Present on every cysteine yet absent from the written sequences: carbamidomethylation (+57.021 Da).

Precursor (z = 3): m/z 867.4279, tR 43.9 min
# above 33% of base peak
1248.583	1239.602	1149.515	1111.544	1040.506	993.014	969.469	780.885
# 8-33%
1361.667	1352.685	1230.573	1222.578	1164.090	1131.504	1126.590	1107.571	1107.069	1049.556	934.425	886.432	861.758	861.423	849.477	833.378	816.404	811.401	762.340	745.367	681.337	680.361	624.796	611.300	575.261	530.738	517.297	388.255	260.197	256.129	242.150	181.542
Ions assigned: 260.197 = y2, 388.255 = y3, 517.297 = y4, 680.361 = y5, 811.401 = y6, 969.469 = y8, 1040.506 = y9, 1111.544 = y10, 1239.602 = y11, 1352.685 = y12, 762.340 = b9, 833.378 = b10, 934.425 = b11, 1149.515 = b14, 1248.583 = b15, 1361.667 = b16, 1222.578 = y11-NH3, 611.300 = y11-H2O²⁺, 1131.504 = b14-H2O, 1230.573 = b15-H2O, 861.423 = p-H2O³⁺, 861.758 = p-NH3³⁺, 242.150 = int(LQ)
Proposed peptide: AGFSSSGPAATSGAVLQAATGMYEQLK
Estimated probability: 0.99
Precursor mass error: +1.2 ppm
Bonds covered: 14 of 26
Protein match: 26S proteasome non-ATPase regulatory subunit 8 (PSMD8, P48556)
Residues: 73-99
Peptide ends: one end was not made by the enzyme

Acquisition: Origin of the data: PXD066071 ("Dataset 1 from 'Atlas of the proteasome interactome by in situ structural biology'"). The sample derives from Homo sapiens. Conditions of this sample: treatment: in situ SDA crosslinking with UV; fraction: SEC fraction 6. The sample was digested using trypsin. Note that the instrument was Orbitrap Eclipse.